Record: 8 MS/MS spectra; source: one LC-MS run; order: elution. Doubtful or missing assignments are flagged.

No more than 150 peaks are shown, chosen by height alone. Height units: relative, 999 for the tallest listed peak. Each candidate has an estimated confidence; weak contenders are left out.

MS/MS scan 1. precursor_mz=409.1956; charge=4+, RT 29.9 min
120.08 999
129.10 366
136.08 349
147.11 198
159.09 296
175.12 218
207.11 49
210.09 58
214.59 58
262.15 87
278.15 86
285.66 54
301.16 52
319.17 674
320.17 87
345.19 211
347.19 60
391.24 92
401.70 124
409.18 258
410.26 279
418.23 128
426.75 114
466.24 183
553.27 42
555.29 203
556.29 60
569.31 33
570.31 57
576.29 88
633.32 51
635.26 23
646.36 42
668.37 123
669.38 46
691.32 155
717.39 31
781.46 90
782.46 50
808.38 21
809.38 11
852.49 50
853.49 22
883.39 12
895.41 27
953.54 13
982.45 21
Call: WSKDKDAYSSFGSR
ID confidence: highly likely
Mods: none
Precursor error: +0.0 ppm
Intensity explained: 47%
Backbone bonds with an ion: 5 of 13
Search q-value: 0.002
Species: Mus musculus
Residues whose order the peaks leave open: W1-S9
Interpreted peaks:
F immonium: 120.08
Y immonium: 136.08
W immonium: 159.09
y1: 175.12
y2: 262.15
y3-H2O: 301.16
y3: 319.17
y3 isotope: 320.17
y4: 466.24
y5: 553.27
Likely interfering peptide: NGTTALIHAAEK, charge 3, m/z 409.22; its peaks: y1 147.11, y3 347.19, y4 418.23, y5 555.29, y6 668.37, y7 781.46, y8 852.49, y9 953.54

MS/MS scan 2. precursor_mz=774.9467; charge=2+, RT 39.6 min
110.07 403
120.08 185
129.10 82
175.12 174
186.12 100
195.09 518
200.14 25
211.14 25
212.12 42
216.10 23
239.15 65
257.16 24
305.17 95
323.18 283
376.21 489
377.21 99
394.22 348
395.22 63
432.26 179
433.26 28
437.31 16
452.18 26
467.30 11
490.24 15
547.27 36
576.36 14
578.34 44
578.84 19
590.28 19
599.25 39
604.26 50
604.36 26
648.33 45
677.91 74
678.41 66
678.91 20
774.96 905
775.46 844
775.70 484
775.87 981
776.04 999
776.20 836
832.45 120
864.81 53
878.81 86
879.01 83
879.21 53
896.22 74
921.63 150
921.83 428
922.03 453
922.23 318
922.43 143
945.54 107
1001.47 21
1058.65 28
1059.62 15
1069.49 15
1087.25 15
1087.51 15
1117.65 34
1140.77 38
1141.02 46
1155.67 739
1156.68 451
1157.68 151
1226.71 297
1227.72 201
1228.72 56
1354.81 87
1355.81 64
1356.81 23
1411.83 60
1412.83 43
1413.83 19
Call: HGKAPILIATDVASR
ID confidence: almost certain
Mods: none
Precursor error: +0.3 ppm
Intensity explained: 42%
Backbone bonds with an ion: 9 of 14
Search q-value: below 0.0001
Species: Mus musculus
Residues whose order the peaks leave open: P5-I6, I8-A9, T10-D11, V12-S14
Interpreted peaks:
H immonium: 110.07
y1: 175.12
internal-GK: 186.12
b2: 195.09
internal-KA: 200.14
internal-PI: 211.14
internal-GKA: 257.16
b3-H2O: 305.17
b3: 323.18
b4-H2O: 376.21
b4-H2O isotope: 377.21
b4: 394.22
b4 isotope: 395.22
y4: 432.26
y4 isotope: 433.26
internal-PILI: 437.31
a6: 576.36
y11++: 578.34
y11++ isotope: 578.84
b6: 604.36
y6: 648.33
y13++: 677.91
y13++ isotope: 678.41
y13++ 2nd isotope: 678.91
y8: 832.45
y9: 945.54
b11: 1117.65
y11: 1155.67
y11 isotope: 1156.68
y11 2nd isotope: 1157.68
y12: 1226.71
y12 isotope: 1227.72
y12 2nd isotope: 1228.72
y13: 1354.81
y13 isotope: 1355.81
y13 2nd isotope: 1356.81
y14: 1411.83
y14 isotope: 1412.83
y14 2nd isotope: 1413.83

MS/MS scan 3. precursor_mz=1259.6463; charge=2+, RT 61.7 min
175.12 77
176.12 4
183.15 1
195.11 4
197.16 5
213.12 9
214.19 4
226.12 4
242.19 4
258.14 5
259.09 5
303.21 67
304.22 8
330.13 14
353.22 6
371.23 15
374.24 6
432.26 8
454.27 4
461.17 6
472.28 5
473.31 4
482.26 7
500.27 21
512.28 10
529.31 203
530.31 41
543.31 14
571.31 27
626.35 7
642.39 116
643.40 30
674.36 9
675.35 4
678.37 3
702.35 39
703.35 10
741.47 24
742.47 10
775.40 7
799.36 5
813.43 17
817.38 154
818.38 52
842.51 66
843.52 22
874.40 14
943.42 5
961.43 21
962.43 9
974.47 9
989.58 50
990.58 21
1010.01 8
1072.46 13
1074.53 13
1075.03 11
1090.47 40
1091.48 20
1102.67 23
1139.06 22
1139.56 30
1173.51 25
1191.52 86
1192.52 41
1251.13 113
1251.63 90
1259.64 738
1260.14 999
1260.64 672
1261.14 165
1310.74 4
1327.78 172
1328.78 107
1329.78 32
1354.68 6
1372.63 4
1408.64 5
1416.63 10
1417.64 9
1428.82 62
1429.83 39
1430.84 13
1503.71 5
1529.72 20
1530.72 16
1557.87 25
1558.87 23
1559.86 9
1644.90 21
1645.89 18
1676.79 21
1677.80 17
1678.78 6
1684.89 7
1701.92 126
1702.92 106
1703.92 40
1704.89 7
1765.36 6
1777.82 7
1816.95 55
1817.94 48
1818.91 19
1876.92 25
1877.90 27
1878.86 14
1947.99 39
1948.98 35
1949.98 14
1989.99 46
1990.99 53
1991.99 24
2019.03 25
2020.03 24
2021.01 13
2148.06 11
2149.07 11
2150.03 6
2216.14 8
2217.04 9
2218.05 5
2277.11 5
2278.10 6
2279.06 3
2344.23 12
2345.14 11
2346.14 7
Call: KIEEAMDGSETPQLFTVLPEKR
ID confidence: almost certain
Mods: none
Precursor error: -0.2 ppm
Intensity explained: 51%
Backbone bonds with an ion: 19 of 21
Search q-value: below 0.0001
Species: Mus musculus
Residues whose order the peaks leave open: K1-I2, P12-Q13
Interpreted peaks:
y1: 175.12
y1 isotope: 176.12
a2: 214.19
internal-PQ: 226.12
b2: 242.19
internal-EK: 258.14
internal-EE: 259.09
y2: 303.21
y2 isotope: 304.22
internal-EEA: 330.13
b3-H2O: 353.22
b3: 371.23
y3: 432.26
internal-EEAM: 461.17
a4: 472.28
b4-H2O: 482.26
b4: 500.27
y4-NH3: 512.28
y4: 529.31
y4 isotope: 530.31
a5: 543.31
b5: 571.31
y5: 642.39
y5 isotope: 643.40
b6: 702.35
b6 isotope: 703.35
y6: 741.47
y6 isotope: 742.47
b7-H2O: 799.36
b7: 817.38
b7 isotope: 818.38
y7: 842.51
y7 isotope: 843.52
b8: 874.40
b9-H2O: 943.42
b9: 961.43
b9 isotope: 962.43
y8: 989.58
y8 isotope: 990.58
y18++: 1010.01
b10-H2O: 1072.46
y19++: 1074.53
y19++ isotope: 1075.03
b10: 1090.47
b10 isotope: 1091.48
y9: 1102.67
y20++: 1139.06
y20++ isotope: 1139.56
b11-H2O: 1173.51
b11: 1191.52
b11 isotope: 1192.52
parent-NH3++: 1251.13
parent-NH3++ isotope: 1251.63
y11-NH3: 1310.74
y11: 1327.78
y11 isotope: 1328.78
y11 2nd isotope: 1329.78
b13: 1416.63
b13 isotope: 1417.64
y12: 1428.82
y12 isotope: 1429.83
y12 2nd isotope: 1430.84
b14: 1529.72
b14 isotope: 1530.72
y13: 1557.87
y13 isotope: 1558.87
y14: 1644.90
y14 isotope: 1645.89
b15: 1676.79
b15 isotope: 1677.80
y15-NH3: 1684.89
y15: 1701.92
y15 isotope: 1702.92
y15 2nd isotope: 1703.92
b16: 1777.82
y16: 1816.95
y17: 1947.99
y17 isotope: 1948.98
y17 2nd isotope: 1949.98
b18: 1989.99
b18 isotope: 1990.99
b18 2nd isotope: 1991.99
y18: 2019.03
y18 isotope: 2020.03
y19: 2148.06
y19 isotope: 2149.07
y20: 2277.11
y20 isotope: 2278.10

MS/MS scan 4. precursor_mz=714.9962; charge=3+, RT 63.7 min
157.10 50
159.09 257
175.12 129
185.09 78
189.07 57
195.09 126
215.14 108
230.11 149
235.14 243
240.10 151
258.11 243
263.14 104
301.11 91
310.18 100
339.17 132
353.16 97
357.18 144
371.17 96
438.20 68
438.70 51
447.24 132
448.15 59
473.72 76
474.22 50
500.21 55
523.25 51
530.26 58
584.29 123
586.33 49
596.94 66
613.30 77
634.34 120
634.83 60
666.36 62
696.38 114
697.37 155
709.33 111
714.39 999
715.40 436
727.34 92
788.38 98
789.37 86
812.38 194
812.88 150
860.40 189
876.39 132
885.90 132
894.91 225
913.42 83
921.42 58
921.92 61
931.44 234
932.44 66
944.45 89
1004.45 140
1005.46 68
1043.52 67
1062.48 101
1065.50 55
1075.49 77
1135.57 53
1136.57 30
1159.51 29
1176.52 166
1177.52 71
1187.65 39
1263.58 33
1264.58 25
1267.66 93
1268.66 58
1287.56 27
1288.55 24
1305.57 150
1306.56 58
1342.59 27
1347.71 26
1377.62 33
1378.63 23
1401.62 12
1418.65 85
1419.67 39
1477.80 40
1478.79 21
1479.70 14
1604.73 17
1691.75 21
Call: MGLAM(+15.99)GGAGGASFDRAIEMER
ID confidence: highly likely
Mods: oxidation on M5
Precursor error: +0.5 ppm
Intensity explained: 12%
Backbone bonds with an ion: 6 of 20
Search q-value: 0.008
Species: Mus musculus
Residues whose order the peaks leave open: M1-G2, G6-A16, I17-E20
Interpreted peaks:
y1: 175.12
b2: 189.07
y5++: 339.17
y16++: 812.38
y16++ isotope: 812.88
y17++: 885.90
b12-CH4SO: 913.42
y18++: 921.42
y18++ isotope: 921.92
b15-H2O: 1377.62
b15-H2O isotope: 1378.63
b18-NH3: 1691.75
Likely interfering peptide: QEVPSWLENMAFEHHYK, charge 3, m/z 715.67; its peaks: b2 258.11, y2 310.18, b3 357.18, y3 447.24, y4 584.29, b6 727.34, y6 860.40, y7 931.44, y8 1062.48, y9 1176.52, y10 1305.57, y11 1418.65, y12 1604.73

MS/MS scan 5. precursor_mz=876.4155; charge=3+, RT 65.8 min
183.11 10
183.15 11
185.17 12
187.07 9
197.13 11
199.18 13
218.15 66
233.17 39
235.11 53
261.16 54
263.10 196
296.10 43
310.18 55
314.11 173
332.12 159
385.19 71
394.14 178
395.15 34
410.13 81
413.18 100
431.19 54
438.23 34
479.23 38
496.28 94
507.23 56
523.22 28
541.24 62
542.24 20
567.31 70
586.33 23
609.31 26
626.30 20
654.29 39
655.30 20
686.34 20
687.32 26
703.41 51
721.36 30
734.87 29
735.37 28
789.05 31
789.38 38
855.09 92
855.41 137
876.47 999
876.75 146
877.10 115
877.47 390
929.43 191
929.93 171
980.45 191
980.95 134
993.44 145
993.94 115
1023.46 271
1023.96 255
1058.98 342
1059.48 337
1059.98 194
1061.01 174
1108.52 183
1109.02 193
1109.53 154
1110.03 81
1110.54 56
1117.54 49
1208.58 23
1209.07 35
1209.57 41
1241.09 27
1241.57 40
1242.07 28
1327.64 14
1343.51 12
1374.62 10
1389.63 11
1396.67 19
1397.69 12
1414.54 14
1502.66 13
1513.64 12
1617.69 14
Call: FDMIFIVKDEHNEERDMM(+15.99)LAK
ID confidence: about even
Other possibilities: FDMIFIVKDEHNEERDM(+15.99)MLAK - about even
Species: Mus musculus
Interpreted peaks (first sequence):
y2: 218.15
a2: 235.11
b2: 263.10
b3: 394.14
b3 isotope: 395.15
a4: 479.23
b4: 507.23
y5: 609.31
a5: 626.30
b5: 654.29
b5 isotope: 655.30
y19+++: 789.05
y19+++ isotope: 789.38
parent-CH4SO+++: 855.09
parent-CH4SO+++ isotope: 855.41
y17++: 1061.01
y18++: 1117.54
y11: 1389.63

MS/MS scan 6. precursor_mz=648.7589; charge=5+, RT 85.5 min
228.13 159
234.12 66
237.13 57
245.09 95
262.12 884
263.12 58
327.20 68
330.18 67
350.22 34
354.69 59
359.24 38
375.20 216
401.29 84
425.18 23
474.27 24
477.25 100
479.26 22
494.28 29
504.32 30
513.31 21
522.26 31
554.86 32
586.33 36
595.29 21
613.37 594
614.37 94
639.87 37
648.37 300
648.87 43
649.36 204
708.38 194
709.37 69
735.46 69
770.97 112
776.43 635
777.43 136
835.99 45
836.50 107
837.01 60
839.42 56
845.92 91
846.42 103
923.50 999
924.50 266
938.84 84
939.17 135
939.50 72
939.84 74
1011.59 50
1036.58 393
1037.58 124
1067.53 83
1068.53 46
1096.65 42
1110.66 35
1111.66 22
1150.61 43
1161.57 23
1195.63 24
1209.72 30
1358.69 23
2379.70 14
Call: NIVVVEGVRIPFLLSGTSYKDLMPHDLAR
ID confidence: highly likely
Mods: none
Precursor error: +1.4 ppm
Intensity explained: 17%
Backbone bonds with an ion: 11 of 28
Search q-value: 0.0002
Species: Mus musculus
Residues whose order the peaks leave open: N1-I2, V5-L14, S15-S18, D21-L22, P24-H25, L27-R29
Interpreted peaks:
b2: 228.13
b3: 327.20
y6++: 354.69
y3: 359.24
y4: 474.27
y6: 708.38
y7: 839.42
y15++: 845.92
y15++ isotope: 846.42
y25+++: 938.84
y25+++ isotope: 939.17
y25+++ 2nd isotope: 939.50
y25+++ 3rd isotope: 939.84
y9: 1067.53
y9 isotope: 1068.53
y10: 1195.63
y11: 1358.69
Likely interfering peptide: FNIFYPDLIR, charge 2, m/z 649.35; its peaks: b2 262.12, b3 375.20, y3 401.29, y5 613.37, y6 776.43, y7 923.50, y8 1036.58

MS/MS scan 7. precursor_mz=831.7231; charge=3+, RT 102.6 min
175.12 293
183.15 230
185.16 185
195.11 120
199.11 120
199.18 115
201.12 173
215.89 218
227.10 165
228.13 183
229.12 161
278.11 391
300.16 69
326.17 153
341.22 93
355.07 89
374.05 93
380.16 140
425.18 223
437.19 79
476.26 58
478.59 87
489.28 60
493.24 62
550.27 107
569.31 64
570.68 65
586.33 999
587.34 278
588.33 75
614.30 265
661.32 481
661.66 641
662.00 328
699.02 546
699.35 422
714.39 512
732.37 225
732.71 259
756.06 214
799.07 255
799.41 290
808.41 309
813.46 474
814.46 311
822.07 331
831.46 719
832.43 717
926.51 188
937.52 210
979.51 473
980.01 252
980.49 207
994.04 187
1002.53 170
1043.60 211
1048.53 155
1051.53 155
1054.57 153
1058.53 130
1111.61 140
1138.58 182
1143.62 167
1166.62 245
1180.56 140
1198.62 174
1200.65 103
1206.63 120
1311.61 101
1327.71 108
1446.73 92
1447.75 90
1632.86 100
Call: LCYVALDFEQEMATAASSSSLEK
ID confidence: highly likely
Mods: none
Precursor error: +1.0 ppm
Intensity explained: 6%
Backbone bonds with an ion: 7 of 22
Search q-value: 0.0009
Residues whose order the peaks leave open: L1-Y3, V4-A5, L6-E11, T14-A15, A16-S19, S20-K23
Interpreted peaks:
b3: 380.16
y4: 476.26
b5: 550.27
y8: 808.41
y10: 980.49
y11: 1051.53
b11: 1311.61

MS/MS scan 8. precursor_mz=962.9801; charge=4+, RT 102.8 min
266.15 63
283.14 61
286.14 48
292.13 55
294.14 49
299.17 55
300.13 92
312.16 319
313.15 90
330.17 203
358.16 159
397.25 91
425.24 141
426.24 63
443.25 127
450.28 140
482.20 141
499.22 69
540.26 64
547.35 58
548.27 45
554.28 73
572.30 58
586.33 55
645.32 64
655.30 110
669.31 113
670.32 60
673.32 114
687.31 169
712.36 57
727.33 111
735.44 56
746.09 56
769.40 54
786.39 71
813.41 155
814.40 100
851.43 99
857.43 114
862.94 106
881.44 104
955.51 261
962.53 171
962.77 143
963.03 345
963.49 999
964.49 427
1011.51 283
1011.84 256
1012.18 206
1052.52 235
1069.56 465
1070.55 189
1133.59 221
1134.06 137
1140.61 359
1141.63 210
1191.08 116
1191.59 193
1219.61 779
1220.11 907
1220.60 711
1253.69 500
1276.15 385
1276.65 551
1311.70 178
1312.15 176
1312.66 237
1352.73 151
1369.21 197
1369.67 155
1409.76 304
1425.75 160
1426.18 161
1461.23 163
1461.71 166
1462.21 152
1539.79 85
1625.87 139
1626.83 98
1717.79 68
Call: ESLLEDIQANNALGDEVEAIVKDVCKPNEFDKFR
ID confidence: highly likely
Mods: none
Precursor error: -0.7 ppm
Intensity explained: 40%
Backbone bonds with an ion: 13 of 33
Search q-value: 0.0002
Species: Mus musculus
Residues whose order the peaks leave open: E1-L3, I7-Q8, A9-A12, E16-I20, K22-K26, P27-D31, K32-R34
Interpreted peaks:
internal-LGD: 286.14
internal-NAL: 299.17
internal-ANN: 300.13
b3-H2O: 312.16
b3: 330.17
internal-LED: 358.16
b4-H2O: 425.24
b4: 443.25
y3: 450.28
b5-H2O: 554.28
b5: 572.30
b6-H2O: 669.31
b6: 687.31
y13++: 813.41
y14++: 862.94
y8: 1052.52
y19++: 1133.59
y20++: 1191.08
y20++ isotope: 1191.59
y21++: 1219.61
y21++ isotope: 1220.11
y21++ 2nd isotope: 1220.60
y22++: 1276.15
y22++ isotope: 1276.65
y26++: 1461.23
Likely interfering peptide: AGATSEGVLANFFNSLLSK, charge 2, m/z 963.50; its peaks: y5 547.35, b8 673.32, y10 1140.61, y11 1253.69

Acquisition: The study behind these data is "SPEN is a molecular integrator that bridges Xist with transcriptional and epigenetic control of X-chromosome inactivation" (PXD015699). The sample analysed here came from Mus musculus. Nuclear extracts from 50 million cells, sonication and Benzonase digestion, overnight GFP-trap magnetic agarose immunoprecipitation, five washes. Conditions of this sample: material: nuclear extract; extract: GFP-trap immunoprecipitate. Digestion: trypsin. Acquisition details: instrument Q Exactive HF-X, fragmentation HCD.